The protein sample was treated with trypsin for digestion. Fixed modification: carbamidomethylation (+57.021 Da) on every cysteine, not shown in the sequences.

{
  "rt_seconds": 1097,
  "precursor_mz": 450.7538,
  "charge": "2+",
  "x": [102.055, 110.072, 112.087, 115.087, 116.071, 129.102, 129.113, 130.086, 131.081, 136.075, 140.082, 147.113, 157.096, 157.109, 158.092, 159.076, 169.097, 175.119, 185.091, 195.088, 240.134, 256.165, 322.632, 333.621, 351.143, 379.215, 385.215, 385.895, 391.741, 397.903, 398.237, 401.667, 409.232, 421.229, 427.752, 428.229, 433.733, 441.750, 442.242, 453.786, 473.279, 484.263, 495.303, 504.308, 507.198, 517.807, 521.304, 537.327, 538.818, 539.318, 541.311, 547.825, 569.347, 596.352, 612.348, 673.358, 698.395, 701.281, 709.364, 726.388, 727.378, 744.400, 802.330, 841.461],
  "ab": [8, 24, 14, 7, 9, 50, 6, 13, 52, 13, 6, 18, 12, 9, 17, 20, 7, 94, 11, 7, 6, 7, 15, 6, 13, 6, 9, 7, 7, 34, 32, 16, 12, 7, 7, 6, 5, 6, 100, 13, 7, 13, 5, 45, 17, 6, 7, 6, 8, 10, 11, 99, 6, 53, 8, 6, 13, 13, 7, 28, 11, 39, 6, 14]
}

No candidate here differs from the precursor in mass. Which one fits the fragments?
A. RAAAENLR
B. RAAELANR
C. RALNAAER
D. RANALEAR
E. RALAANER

B, that is, RAAELANR. Per candidate, the matched b and y ions number 4 for A, 8 for B, 4 for C, 4 for D and 4 for E.

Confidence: confident
Marked peaks:
mz,ion
442.242,parent-NH3++
175.119,y1
744.400,y7
726.388,b7
158.092,y1-NH3
112.087,immonium R-NH3
698.395,a7
727.378,y7-NH3
541.311,b5
157.109,y1-H2O
102.055,immonium E
612.348,b6
473.279,y4
709.364,b7-NH3
673.358,y6
441.750,parent-H2O++
129.113,a1
428.229,b4